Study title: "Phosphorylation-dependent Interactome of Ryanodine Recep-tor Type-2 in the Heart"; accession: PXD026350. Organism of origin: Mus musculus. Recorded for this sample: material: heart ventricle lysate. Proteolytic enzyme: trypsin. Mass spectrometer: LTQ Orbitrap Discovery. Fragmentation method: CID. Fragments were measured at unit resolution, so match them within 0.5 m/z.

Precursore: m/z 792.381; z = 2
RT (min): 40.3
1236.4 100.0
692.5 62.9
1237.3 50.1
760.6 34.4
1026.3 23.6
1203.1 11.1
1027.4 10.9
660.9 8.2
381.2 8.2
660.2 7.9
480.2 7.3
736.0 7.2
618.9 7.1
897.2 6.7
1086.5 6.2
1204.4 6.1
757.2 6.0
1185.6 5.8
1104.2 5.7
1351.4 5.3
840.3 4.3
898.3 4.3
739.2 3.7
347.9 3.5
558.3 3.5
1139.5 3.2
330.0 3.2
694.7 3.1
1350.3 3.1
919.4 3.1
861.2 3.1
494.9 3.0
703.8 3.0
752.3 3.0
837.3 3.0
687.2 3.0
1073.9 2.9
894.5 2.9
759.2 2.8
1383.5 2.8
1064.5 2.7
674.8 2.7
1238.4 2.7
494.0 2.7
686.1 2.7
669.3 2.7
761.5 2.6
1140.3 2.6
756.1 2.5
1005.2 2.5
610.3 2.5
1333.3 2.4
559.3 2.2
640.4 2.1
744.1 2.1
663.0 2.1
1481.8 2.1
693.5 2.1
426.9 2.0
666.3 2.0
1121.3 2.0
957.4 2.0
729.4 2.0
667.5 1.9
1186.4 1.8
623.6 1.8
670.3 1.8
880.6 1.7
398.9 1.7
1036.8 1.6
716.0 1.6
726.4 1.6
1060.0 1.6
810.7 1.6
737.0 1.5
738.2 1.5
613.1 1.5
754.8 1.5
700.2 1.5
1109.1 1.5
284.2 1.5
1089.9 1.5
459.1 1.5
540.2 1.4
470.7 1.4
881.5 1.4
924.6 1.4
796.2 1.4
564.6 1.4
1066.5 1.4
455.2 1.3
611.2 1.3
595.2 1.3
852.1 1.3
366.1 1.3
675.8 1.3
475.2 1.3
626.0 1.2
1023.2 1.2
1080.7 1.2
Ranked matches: no reliable match
Measured neutral mass: 1582.747 Da